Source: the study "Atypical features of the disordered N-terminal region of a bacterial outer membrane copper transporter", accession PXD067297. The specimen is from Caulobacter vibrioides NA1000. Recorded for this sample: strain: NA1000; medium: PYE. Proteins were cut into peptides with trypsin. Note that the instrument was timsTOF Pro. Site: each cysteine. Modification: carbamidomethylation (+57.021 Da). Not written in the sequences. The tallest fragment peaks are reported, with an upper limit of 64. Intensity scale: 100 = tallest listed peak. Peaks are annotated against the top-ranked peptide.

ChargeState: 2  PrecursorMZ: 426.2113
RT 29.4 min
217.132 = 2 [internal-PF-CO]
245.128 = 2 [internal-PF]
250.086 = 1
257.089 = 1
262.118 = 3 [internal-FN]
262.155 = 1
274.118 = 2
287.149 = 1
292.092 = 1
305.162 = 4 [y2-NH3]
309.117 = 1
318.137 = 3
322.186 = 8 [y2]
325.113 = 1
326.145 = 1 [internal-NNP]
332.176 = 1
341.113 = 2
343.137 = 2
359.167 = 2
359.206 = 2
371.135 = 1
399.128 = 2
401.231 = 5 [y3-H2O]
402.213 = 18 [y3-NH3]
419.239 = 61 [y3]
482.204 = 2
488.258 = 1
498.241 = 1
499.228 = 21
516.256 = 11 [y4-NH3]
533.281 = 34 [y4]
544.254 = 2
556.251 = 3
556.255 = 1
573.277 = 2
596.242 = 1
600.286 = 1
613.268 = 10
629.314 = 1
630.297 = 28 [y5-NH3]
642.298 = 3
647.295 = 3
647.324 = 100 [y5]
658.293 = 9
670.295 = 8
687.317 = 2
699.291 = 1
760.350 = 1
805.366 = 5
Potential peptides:
1. GFNNPFR (99%)
Modified residues: none
Chemical formula: C39H54N12O10
Calculated monoisotopic mass: 850.4086 Da
Mass error: -0.6 ppm
Intensity explained: 73%
Protein match: Large ribosomal subunit protein uL15 (rplO, B8H4F3)
Residues: 65-71
Species: Caulobacter vibrioides
Precursor neutral mass: 850.408 Da
Stretches of unproven order: G1-F2, F6-R7